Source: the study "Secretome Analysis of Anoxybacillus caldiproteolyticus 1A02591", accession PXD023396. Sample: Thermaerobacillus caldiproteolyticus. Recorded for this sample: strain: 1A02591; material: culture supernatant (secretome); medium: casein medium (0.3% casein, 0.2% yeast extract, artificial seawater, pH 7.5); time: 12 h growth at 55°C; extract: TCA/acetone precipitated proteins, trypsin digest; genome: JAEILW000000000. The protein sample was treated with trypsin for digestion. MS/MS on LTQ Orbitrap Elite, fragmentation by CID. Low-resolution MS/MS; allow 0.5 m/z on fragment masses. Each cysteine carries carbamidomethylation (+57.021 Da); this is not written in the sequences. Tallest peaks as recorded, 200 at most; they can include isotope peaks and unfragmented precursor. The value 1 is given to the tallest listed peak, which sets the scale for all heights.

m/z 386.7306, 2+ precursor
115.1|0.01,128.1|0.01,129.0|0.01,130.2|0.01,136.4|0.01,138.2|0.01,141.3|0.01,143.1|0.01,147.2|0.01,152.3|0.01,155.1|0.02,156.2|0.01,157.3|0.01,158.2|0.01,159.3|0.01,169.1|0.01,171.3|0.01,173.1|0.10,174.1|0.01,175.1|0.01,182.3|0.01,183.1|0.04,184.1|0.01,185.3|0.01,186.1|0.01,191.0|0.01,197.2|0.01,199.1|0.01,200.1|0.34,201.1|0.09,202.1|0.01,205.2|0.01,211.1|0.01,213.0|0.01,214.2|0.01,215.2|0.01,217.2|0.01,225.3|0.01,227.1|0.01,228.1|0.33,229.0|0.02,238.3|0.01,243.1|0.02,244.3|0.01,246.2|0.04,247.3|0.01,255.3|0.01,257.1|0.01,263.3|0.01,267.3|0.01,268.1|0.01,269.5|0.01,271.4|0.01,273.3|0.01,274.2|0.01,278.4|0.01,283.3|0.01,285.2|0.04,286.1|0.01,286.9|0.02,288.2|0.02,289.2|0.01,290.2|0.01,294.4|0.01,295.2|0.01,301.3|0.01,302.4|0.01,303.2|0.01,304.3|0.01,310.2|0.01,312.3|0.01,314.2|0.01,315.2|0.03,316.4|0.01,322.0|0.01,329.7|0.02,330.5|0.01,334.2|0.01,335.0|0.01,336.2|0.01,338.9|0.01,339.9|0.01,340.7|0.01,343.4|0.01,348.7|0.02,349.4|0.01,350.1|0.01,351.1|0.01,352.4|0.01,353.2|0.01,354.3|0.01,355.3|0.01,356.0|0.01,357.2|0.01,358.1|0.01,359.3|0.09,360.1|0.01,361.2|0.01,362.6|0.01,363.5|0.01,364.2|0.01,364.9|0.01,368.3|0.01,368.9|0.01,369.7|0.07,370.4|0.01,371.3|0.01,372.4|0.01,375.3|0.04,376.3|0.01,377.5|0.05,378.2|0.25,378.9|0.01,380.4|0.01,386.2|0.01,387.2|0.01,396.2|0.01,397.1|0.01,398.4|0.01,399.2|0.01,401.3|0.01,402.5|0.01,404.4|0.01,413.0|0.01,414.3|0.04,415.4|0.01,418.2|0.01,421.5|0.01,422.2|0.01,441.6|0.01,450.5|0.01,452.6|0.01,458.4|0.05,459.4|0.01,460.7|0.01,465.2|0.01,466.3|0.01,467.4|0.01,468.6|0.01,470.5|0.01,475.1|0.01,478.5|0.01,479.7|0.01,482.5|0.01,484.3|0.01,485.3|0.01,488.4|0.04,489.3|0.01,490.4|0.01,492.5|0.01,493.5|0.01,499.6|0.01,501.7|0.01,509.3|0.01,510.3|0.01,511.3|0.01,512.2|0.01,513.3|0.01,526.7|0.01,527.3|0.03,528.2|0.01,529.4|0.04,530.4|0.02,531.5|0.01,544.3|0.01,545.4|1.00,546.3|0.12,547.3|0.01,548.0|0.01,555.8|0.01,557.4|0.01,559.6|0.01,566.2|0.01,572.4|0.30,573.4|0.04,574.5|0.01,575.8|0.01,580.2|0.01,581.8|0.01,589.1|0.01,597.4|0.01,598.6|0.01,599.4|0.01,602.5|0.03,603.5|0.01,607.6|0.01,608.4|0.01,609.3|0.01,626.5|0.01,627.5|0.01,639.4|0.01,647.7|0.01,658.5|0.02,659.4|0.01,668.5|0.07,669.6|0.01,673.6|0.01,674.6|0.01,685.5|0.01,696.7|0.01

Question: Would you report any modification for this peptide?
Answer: No modifications to list.

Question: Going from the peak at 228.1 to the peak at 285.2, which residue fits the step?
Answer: Delta = 57.1; match: glycine (G) (residue mass 57.0).

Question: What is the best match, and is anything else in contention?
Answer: NLGIEVK, high, 98%

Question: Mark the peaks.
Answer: 200.1 [a2], 228.1 [b2], 246.2 [y2], 285.2 [b3], 375.3 [y3], 376.3 [y3 isotope], 488.4 [y4], 489.3 [y4 isotope], 545.4 [y5], 546.3 [y5 isotope]

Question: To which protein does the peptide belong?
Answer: Oligopeptide transport system substrate-binding protein (HNR31_001697, A0A7W0BXU7), residues 418 to 424.

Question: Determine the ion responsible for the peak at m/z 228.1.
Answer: Ion b2 is the peak at m/z 228.1: the first 2 residues (NL), charge 1+.